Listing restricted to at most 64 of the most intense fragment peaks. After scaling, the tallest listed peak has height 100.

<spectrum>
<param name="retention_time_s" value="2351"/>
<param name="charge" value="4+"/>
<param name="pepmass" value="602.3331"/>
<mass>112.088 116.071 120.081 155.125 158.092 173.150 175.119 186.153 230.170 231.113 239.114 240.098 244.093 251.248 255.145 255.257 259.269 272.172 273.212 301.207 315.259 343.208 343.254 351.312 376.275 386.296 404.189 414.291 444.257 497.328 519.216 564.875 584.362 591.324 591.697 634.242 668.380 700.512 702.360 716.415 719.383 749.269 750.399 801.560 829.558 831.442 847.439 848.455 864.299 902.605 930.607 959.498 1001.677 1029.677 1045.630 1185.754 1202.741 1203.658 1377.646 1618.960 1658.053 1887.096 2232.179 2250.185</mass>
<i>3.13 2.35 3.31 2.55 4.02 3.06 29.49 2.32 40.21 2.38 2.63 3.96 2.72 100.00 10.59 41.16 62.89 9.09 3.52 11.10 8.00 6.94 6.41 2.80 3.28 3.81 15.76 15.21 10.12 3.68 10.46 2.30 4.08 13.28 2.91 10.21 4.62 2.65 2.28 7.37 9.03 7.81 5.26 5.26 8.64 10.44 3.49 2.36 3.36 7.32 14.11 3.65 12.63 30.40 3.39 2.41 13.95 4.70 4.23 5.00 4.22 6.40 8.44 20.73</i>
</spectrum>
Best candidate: (tmt)-IK(tmt)ETVVGK(tmt)DDDDNDR
Confidence: 0.99
Next best: n/a
Mods: a TMT 6/10/11-plex tag on the N-terminus, a TMT 6/10/11-plex tag on K2 and a TMT 6/10/11-plex tag on K8
Chemical formula: C93[13C]12H175N24[15N]3O36
Monoisotopic mass: 2405.3007 Da
Error: +1.1 ppm
Bonds covered: 13 of 14
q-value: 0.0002
Measured neutral mass: 2405.303 Da
Order taken from the database: N13-D14
Peak identities:
m/z 112.088: immonium R-NH3
m/z 158.092: y1-NH3
m/z 175.119: y1
m/z 230.170: whole tag
m/z 315.259: a1
m/z 343.254: b1
m/z 404.189: y3
m/z 519.216: y4
m/z 564.875: b6 2+
m/z 591.697: b10 3+
m/z 634.242: y5
m/z 668.380: b12 3+
m/z 700.512: b2
m/z 749.269: y6
m/z 801.560: a3
m/z 829.558: b3
m/z 864.299: y7
m/z 902.605: a4
m/z 930.607: b4
m/z 1001.677: a5
m/z 1029.677: b5
m/z 1185.754: b7
m/z 1203.658: parent 2+
m/z 1377.646: y10
m/z 1658.053: b9
m/z 2232.179: b14
Apparently also in the isolation window: (tmt)-AITSNDQQQFTAPR (3+), giving y2 272.172, y3 343.208, b2 414.291, y4 444.257, y5 591.324, b5 716.415, y6 719.383, b6 831.442, y7 847.439, b7 959.498

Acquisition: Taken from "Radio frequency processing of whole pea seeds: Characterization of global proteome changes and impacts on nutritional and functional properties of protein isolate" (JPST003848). Sample from Lathyrus oleraceus subsp. oleraceus. Sample conditions: material: seed protein isolate. The proteins had been digested by trypsin. Instrument used: Q Exactive.